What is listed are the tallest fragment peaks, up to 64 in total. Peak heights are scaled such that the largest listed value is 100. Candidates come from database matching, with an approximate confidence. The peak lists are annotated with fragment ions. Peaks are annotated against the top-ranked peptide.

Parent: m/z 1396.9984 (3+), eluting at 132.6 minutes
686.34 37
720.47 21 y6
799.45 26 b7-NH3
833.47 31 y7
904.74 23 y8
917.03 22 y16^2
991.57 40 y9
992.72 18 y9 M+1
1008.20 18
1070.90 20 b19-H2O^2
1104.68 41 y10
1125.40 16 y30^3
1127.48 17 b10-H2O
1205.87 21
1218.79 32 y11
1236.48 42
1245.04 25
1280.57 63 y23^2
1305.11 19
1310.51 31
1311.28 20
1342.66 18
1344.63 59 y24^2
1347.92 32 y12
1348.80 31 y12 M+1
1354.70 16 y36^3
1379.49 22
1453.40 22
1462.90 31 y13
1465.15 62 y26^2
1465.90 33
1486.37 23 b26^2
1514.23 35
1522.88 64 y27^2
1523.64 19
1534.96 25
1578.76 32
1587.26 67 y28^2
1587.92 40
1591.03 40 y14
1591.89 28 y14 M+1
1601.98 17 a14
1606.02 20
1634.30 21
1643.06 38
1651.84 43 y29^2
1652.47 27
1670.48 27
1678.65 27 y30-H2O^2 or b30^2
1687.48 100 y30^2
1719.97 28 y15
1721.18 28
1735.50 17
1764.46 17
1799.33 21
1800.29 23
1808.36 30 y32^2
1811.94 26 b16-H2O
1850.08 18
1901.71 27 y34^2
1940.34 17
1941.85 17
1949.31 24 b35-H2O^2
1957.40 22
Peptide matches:
1) QMQGEEIAEEDLQKAQ(+0.98)EQAQAIEKDENISALMNAEQK, probability 25%
2) QMQGEEIAEEDLQKAQEQAQ(+0.98)AIEKDENISALMNAEQK, probability 25%
3) QMQGEEIAEEDLQKAQEQ(+0.98)AQAIEKDENISALMNAEQK, probability 20%
4) QMQGEEIAEEDLQKAQEQAQAIEKDEN(+0.98)ISALMNAEQK, probability 5%
Neutral mass: 4187.973 Da

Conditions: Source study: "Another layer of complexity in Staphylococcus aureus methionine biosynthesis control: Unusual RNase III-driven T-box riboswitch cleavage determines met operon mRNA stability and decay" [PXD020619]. The sample was sourced from Staphylococcus aureus subsp. aureus str. Newman. The protease used was trypsin. Fragmentation type: CID. Low-resolution MS/MS; allow 0.5 m/z on fragment masses.